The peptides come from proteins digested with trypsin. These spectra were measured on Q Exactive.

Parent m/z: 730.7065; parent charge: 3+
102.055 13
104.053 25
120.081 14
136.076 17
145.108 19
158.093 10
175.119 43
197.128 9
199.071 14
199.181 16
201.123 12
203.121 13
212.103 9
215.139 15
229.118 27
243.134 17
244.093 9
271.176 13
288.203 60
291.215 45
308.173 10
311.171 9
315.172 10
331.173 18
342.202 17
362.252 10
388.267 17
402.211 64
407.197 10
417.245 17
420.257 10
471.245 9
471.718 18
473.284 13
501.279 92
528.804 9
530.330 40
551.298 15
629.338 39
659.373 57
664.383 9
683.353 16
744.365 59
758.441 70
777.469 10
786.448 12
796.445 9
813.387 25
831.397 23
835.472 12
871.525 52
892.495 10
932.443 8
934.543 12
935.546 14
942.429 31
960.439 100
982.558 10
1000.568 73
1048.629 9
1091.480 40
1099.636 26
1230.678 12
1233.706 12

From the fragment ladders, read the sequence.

At charge 3+, a precursor m/z of 730.7065 gives a neutral mass of 2189.098 Da.

The y ladder begins at 19.018 (water plus a proton) and is read from the C-terminus:
y1 175.119: +156.101 = R
y2 288.203: +113.084 = L/I
y3 417.245: +129.042 = E
y4 530.330: +113.085 = L/I
y5 659.373: +129.043 = E
y6 758.441: +99.068 = V
y7 871.525: +113.084 = L/I
y8 1000.568: +129.043 = E
y9 1099.636: +99.068 = V
y10 1230.678: +131.042 = M
The whole peptide (MH+) lies 959.43 above the last y ion, matching a stretch of undetermined residues

b ions read from the N-terminal end; the starting point is a proton (1.007):
b ion 331.173: +330.166 = a gap consistent with W, or A + D, or E + G, after taking off the terminal +144.10
b ion 402.211: +71.038 = A
b ion 501.279: +99.068 = V
b ion 629.338: +128.059 = Q
b ion 744.365: +115.027 = D
b ion 831.397: +87.032 = S
b ion 960.439: +129.042 = E
b ion 1091.480: +131.041 = M

Reading, N- to C-terminus: [330.166 Da]AVQDSEMVELVELELR (unresolved stretches are given as masses). L is written for L/I.

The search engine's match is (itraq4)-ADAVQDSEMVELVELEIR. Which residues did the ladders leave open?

Gap 330.166 -> (itraq4)-AD (330.166)
The peptide's calculated mass is 2189.101 Da.

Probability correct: 0.99
Peak assignments:
imm E 102.055
imm M 104.053
tag ion 145.108
y1-NH3 158.093
y1 175.119
int. VE-CO 201.123
int. EL-CO 215.139
int. VE 229.118
int. EL 243.134
int. QD 244.093
y2-NH3 271.176
y2 288.203
b2 331.173
int. VEL 342.202
b3 402.211
y3 417.245
int. ELVE 471.245
a4 473.284
b4 501.279
y4 530.330
b5 629.338
y5 659.373
b6 744.365
y6 758.441
b7-H2O 813.387
b7 831.397
y7 871.525
a8 932.443
b8-H2O 942.429
b8 960.439
y8-H2O 982.558
y8 1000.568
b9 1091.480
y9 1099.636
y10 1230.678